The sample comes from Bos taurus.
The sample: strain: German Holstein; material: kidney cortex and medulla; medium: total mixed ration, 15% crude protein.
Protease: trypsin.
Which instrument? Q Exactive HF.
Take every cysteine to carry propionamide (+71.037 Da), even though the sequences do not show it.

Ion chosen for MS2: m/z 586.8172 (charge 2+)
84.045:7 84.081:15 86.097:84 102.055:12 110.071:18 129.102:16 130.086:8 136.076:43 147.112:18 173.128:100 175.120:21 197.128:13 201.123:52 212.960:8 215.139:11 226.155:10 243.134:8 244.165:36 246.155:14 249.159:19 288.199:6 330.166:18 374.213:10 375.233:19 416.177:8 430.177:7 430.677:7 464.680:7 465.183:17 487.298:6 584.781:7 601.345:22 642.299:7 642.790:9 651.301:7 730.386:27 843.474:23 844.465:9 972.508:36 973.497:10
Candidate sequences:
1) SIEIENLQAR [99%]
Calculated mass: 1171.6197 Da | Precursor error: +0.1 ppm | Explained intensity: 58% | Cleavages seen: 8 of 9 | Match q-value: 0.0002 | Protein match: Rab11 family-interacting protein 3 (RAB11FIP3, A0A3Q1LHY8) | Organism: Bos taurus | Order not fixed by the main ion series: S1-I2
Ions assigned: y1 175.120; y2 246.155; y3 374.213; y4 487.298; y5 601.345; y6 730.386; y7 843.474; y8 972.508; b2 201.123; b3 330.166; a2 173.128; internal IE-28 215.139; internal IE 243.134; imm E-18 84.045; imm L/I 86.097; imm E 102.055